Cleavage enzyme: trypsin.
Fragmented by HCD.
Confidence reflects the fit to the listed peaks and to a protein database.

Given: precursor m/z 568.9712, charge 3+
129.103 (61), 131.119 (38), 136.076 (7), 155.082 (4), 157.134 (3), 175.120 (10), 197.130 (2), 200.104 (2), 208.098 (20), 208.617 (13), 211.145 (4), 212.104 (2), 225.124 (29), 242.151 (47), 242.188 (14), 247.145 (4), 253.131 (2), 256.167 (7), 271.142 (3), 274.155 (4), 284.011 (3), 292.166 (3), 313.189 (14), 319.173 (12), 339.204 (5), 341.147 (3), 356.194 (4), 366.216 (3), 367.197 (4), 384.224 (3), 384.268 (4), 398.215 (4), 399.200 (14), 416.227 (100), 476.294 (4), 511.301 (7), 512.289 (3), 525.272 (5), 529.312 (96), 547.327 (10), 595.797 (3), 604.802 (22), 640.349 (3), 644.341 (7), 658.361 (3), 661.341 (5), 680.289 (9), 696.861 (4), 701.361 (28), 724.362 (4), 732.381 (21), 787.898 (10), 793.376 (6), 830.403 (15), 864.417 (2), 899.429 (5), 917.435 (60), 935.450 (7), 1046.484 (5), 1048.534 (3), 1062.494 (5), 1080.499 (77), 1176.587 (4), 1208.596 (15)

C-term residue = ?
The residue is arginine (R).

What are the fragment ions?
y1 +R 175.12, y3 +GS 319.17, y4 +P 416.23, y4^2+ 208.62, y5 +L 529.31, y6 +D 644.34, y7 +G 701.36, y8 +E 830.40, y9 +S 917.44, y10 +Y 1080.50, y11 +K 1208.60, y11^2+ 604.80, y12^2+ +I 661.34, y13^2+ +A 696.86, y14^2+ +A 732.38, b2 +LQ 242.15, b3 +A 313.19, b4 +A 384.22, b11 1176.59, y4-H2O 398.22, y4-NH3 399.20, y4-NH3^2+ 200.10, y5-H2O 511.30, y5-NH3 512.29, y9-H2O 899.43, y10-H2O 1062.49, y11-H2O^2+ 595.80, y15-NH3^2+ 787.90, b2-NH3 225.12, b4-H2O 366.22, b4-NH3 367.20, internal PG 155.08, internal LP 211.15, internal IK 242.19, internal AAI 256.17, internal QAA 271.14, internal KY 292.17, Imm-Y 136.08

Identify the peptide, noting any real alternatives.
LQAAIKYSEGDLPGSR
Posterior probability: 0.99

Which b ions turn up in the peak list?
b2, b3, b4 and b11.

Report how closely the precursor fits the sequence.
Against the calculated m/z of 568.9687, the error is +4.4 ppm.